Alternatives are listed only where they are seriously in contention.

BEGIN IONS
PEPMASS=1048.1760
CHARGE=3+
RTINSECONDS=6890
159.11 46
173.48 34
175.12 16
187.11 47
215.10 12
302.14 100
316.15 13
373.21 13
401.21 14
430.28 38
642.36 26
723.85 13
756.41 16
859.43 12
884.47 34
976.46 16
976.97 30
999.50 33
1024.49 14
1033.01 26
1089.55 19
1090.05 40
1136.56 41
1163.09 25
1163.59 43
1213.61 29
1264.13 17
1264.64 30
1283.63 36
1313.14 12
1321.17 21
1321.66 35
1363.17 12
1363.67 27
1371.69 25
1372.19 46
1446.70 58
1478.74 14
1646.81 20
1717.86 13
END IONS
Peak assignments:
* 175.12 = y1 +R
* 430.28 = y4 +AAL
* 642.36 = y6 +PD
* 756.41 = y7 +N
* 884.47 = y8 +Q
* 999.50 = y9 +D
* 1136.56 = y10 +H
* 1283.63 = y11 +F
* 1446.70 = y12 +Y
* 723.85 = y12^2
* 1646.81 = y14 +SI
* 1717.86 = y15 +A
* 859.43 = y15^2
* 976.46 = y17^2 +M(diox)A
* 1033.01 = y18^2 +L
* 1089.55 = y19^2 +L
* 1163.09 = y20^2 +F
* 1213.61 = y21^2 +T
* 1264.13 = y22^2 +T
* 1371.69 = y24^2 +TN
* 187.11 = b2 +SV
* 302.14 = b3 +D
* 401.21 = b4 +V
* 1024.49 = y18-NH3^2
* 1363.17 = y24-NH3^2
* 1478.74 = b14-H2O
* 159.11 = a2
* 373.21 = a4
* 215.10 = internal VD
* 316.15 = internal DVT
* 976.97 = y17^2+i
* 1090.05 = y19^2+i
* 1163.59 = y20^2+i
* 1264.64 = y22^2+i
* 1363.67 = y24-NH3^2+i
* 1372.19 = y24^2+i
Best match: SVDVTNTTFLLM(diox)AASIYFHDQNPDAALR
Match confidence: 90%
PTMs: dioxidation on M12
Elemental formula: C138H212N36O46S
Monoisotopic mass: 3141.5077 Da
Mass error: -0.5 ppm
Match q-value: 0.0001
Precursor neutral mass: 3141.506 Da
Stretches of unproven order: S1-V2, T5-N6, M12-A13, S15-I16, P23-D24, A25-L27

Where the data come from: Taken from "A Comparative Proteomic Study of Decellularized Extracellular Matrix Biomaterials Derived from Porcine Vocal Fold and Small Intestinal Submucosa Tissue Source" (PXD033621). Sample: Sus scrofa. The sample: material: small intestinal submucosa; treatment: decellularized (commercial). Peptides were produced with trypsin as the protease. Instrument for these spectra: Orbitrap Fusion.